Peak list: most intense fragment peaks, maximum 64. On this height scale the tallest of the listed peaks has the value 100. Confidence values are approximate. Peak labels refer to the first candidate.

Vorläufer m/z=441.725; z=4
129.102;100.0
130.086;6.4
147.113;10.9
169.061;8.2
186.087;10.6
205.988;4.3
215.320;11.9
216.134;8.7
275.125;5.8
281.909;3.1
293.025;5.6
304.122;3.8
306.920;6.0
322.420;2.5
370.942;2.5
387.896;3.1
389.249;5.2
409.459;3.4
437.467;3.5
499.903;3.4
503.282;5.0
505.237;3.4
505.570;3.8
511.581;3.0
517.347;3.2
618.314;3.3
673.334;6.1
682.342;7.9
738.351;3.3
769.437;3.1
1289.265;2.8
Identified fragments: 147.113 [y1 +K], 389.249 [y3 +NK], 517.347 [y4 +K], 769.437 [y6 +HD], 503.282 [y8²⁺ +HV], 682.342 [y11²⁺ +END], 216.134 [b2 +SK], 129.102 [y1-H2O], 130.086 [y1-NH3], 673.334 [y11-H2O²⁺], 437.467 [parent-NH3⁴⁺]
Leading candidate: SKGQENDHVHDKNKK - 99%
Formula: C72H118N26O26
Bond coverage: 7 of 14
Source protein: Peptidyl-prolyl cis-trans isomerase G (Ppig, A2AR02)
Measured neutral mass: 1762.871 Da

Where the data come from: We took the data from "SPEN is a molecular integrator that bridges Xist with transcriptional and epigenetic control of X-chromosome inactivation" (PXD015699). The sample under study is from Mus musculus. Sample conditions: material: nuclear extract; extract: GFP-trap immunoprecipitate. Protease: trypsin. Fragmentation by HCD; spectra measured on Q Exactive HF-X.